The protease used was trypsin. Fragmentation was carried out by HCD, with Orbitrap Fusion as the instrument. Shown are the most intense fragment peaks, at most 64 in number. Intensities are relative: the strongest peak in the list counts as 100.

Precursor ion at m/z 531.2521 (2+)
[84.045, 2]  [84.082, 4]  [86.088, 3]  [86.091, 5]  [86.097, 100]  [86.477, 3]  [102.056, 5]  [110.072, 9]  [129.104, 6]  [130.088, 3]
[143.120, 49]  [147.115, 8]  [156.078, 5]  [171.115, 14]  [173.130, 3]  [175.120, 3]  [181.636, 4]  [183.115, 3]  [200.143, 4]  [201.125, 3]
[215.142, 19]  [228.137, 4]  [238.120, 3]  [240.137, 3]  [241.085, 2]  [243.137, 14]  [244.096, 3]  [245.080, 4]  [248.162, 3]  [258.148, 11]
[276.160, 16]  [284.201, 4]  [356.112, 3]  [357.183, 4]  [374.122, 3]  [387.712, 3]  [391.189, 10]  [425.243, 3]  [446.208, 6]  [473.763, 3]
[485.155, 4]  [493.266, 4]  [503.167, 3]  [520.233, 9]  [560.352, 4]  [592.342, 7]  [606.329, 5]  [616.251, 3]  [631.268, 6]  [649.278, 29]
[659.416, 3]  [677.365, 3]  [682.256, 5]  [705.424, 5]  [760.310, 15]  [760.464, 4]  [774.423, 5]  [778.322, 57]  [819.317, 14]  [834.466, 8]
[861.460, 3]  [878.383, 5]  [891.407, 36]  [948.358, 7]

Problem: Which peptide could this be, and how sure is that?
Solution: GLIEEEDEK (confidence 0.99)

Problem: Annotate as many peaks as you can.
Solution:
m/z 84.045: imm. E-H2O
m/z 84.082: imm. K-NH3
m/z 86.097: imm. L/I
m/z 102.056: imm. E
m/z 129.104: y1-H2O
m/z 130.088: y1-NH3
m/z 143.120: a2
m/z 147.115: y1
m/z 171.115: b2
m/z 215.142: internal-IE-CO
m/z 243.137: internal-IE
m/z 245.080: internal-ED
m/z 258.148: y2-H2O
m/z 276.160: y2
m/z 284.201: b3
m/z 356.112: internal-EED-H2O
m/z 374.122: internal-EED
m/z 391.189: y3
m/z 446.208: y7++
m/z 503.167: internal-EEED
m/z 520.233: y4
m/z 631.268: y5-H2O
m/z 649.278: y5
m/z 760.310: y6-H2O
m/z 778.322: y6
m/z 891.407: y7

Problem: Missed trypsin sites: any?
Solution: No.

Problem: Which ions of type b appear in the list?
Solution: b2 and b3.